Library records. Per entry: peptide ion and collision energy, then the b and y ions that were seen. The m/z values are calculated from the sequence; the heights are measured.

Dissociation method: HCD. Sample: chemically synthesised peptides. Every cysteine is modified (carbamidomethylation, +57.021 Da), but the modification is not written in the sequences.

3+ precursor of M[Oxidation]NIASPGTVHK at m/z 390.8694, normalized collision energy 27
```
147.113  12 (y1+);
192.124  1 (y3++);
242.648  4 (y4++);
262.086  39 (b2+);
284.172  32 (y2+);
319.685  100 (y6++);
363.201  26 (y7++);
375.170  51 (b3+);
383.240  13 (y3+);
398.719  9 (y8++);
446.207  21 (b4+);
455.261  3 (y9++);
484.288  20 (y4+);
533.239  12 (b5+);
541.309  62 (y5+);
638.362  58 (y6+);
725.394  16 (y7+);
796.431  13 (y8+)
```

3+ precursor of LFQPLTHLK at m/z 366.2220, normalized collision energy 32
```
147.113  59 (y1+);
199.132  2 (y3++);
249.655  3 (y4++);
260.197  62 (y2+);
261.160  23 (b2+);
306.197  4 (y5++);
354.724  30 (y6++);
389.218  10 (b3+);
397.256  76 (y3+);
486.271  3 (b4+);
498.303  81 (y4+);
611.388  45 (y5+);
708.440  100 (y6+)
```

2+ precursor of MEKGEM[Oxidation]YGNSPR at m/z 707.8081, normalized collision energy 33
```
175.119  5 (y1+);
261.090  18 (b2+);
272.172  13 (y2+);
359.204  9 (y3+);
389.185  6 (b3+);
446.207  8 (b4+);
473.247  5 (y4+);
530.268  23 (y5+);
575.249  9 (b5+);
577.767  100 (y10++);
642.288  18 (y11++);
693.331  28 (y6+);
722.285  3 (b6+);
840.367  18 (y7+);
885.348  1 (b7+);
969.409  10 (y8+);
1026.431  61 (y9+);
1154.526  14 (y10+);
1283.568  3 (y11+)
```

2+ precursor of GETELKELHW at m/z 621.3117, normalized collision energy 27
```
187.071  24 (b2+);
205.097  18 (y1+);
288.119  12 (b3+);
342.156  29 (y2+);
417.162  12 (b4+);
455.240  18 (y3+);
477.756  6 (y7++);
519.267  82 (b9++);
528.280  100 (y8++);
530.246  12 (b5+);
584.283  18 (y4+);
592.801  6 (y9++);
712.378  35 (y5+);
787.383  24 (b7+);
825.462  35 (y6+);
900.467  47 (b8+);
954.504  18 (y7+);
1037.526  29 (b9+);
1055.552  29 (y8+)
```

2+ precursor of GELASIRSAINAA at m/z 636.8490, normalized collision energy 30
```
161.092  51 (y2+);
187.071  65 (b2+);
275.135  26 (y3+);
300.155  76 (b3+);
371.193  21 (b4+);
388.219  5 (y4+);
443.243  10 (b9++);
458.225  7 (b5+);
499.785  7 (b10++);
556.807  10 (b11++);
571.309  4 (b6+);
592.325  25 (b12++);
702.389  28 (y7+);
727.410  16 (b7+);
814.442  16 (b8+);
815.473  28 (y8+);
885.479  72 (b9+);
902.505  78 (y9+);
973.543  77 (y10+);
998.563  100 (b10+);
1086.627  17 (y11+);
1112.606  48 (b11+)
```

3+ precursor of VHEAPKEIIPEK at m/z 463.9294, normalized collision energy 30
```
147.113  23 (y1+);
237.135  39 (b2+);
276.155  6 (y2+);
331.685  4 (b6++);
366.177  12 (b3+);
373.208  100 (y3+);
396.206  10 (b7++);
428.761  1 (y7++);
437.214  22 (b4+);
452.748  11 (b8++);
477.287  13 (y8++);
486.292  21 (y4+);
509.290  6 (b9++);
512.805  5 (y9++);
534.267  3 (b5+);
577.327  13 (y10++);
599.376  11 (y5+);
645.856  14 (y11++);
662.362  4 (b6+);
728.419  13 (y6+);
791.405  3 (b7+);
856.514  3 (y7+);
904.489  5 (b8+);
953.567  5 (y8+);
1017.573  5 (b9+);
1024.604  1 (y9+)
```

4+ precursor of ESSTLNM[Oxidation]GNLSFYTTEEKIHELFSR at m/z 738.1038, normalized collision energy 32
```
175.119  15 (y1+);
217.082  12 (b2+);
262.151  11 (y2+);
394.706  8 (y6++);
405.162  8 (b4+);
409.219  16 (y3+);
451.248  4 (y7++);
497.260  6 (y12+++);
515.296  13 (y8++);
518.246  9 (b5+);
522.303  28 (y4+);
551.614  8 (y13+++);
579.817  14 (y9++);
600.637  4 (y14+++);
629.648  7 (y15+++);
632.289  7 (b6+);
644.338  23 (y10++);
651.346  30 (y5+);
667.342  10 (y16+++);
694.862  52 (y11++);
724.364  5 (y18+++);
745.386  100 (y12++);
773.376  7 (y19+++);
788.405  68 (y6+);
811.390  9 (y20+++);
826.918  94 (y13++);
900.452  63 (y14++);
901.489  77 (y7+);
943.968  82 (y15++);
950.388  7 (b9+);
1000.510  27 (y16++);
1029.584  17 (y8+);
1057.531  7 (y17++);
1086.042  27 (y18++);
1158.627  16 (y9+);
1287.669  11 (y10+);
1388.717  9 (y11+);
1489.765  5 (y12+);
1652.828  3 (y13+)
```

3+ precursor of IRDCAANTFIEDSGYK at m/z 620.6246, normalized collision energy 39
```
147.113  100 (y1+);
270.192  5 (b2+);
273.129  5 (b4++);
308.647  6 (b5++);
310.176  28 (y2+);
367.198  25 (y3+);
385.219  12 (b3+);
451.711  12 (b8++);
454.230  83 (y4+);
545.250  31 (b4+);
569.257  36 (y5+);
616.287  50 (b5+);
687.324  61 (b6+);
698.299  72 (y6+);
801.367  61 (b7+);
811.383  69 (y7+);
902.415  17 (b8+);
958.452  22 (y8+);
1049.483  7 (b9+);
1059.499  5 (y9+)
```

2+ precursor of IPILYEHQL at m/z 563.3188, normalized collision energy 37
```
132.102  5 (y1+);
211.144  100 (b2+);
260.160  15 (y2+);
324.228  30 (b3+);
397.219  66 (y3+);
437.312  4 (b4+);
506.777  8 (y8++);
526.262  17 (y4+);
689.325  40 (y5+);
802.409  65 (y6+);
915.493  21 (y7+);
1012.546  12 (y8+)
```

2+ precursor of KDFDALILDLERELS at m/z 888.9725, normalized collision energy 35
```
106.050  1 (y1+);
219.134  2 (y2+);
244.129  42 (b2+);
391.198  29 (b3+);
504.278  28 (y4+);
506.225  45 (b4+);
577.262  26 (b5+);
633.320  14 (y5+);
690.346  50 (b6+);
715.388  8 (b12++);
746.404  76 (y6+);
779.909  21 (b13++);
803.430  31 (b7+);
836.451  18 (b14++);
861.431  53 (y7+);
916.514  8 (b8+);
974.515  100 (y8+);
1031.541  8 (b9+);
1087.599  81 (y9+);
1144.625  2 (b10+);
1200.683  35 (y10+);
1271.721  30 (y11+);
1273.667  2 (b11+);
1386.747  12 (y12+);
1533.816  7 (y13+);
1648.843  2 (y14+)
```